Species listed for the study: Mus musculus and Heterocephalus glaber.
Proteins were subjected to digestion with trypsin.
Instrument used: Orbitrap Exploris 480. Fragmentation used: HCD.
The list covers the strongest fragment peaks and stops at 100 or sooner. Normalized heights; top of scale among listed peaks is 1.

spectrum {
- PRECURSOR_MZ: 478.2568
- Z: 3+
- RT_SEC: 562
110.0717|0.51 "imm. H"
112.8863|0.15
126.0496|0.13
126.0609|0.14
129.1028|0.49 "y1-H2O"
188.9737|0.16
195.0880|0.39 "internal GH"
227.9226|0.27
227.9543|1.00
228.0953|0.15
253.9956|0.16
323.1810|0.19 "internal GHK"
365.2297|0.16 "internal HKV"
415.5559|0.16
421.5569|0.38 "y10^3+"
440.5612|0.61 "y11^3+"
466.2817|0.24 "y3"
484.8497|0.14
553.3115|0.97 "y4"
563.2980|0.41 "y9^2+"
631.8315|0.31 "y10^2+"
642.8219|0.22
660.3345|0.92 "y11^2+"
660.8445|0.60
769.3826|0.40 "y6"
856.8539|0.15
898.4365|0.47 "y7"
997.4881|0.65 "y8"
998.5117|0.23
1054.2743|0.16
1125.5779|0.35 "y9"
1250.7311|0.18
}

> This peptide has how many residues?
12 residues long.

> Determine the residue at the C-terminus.
Lysine, K.

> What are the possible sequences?
IGHKVESESYRK (very high)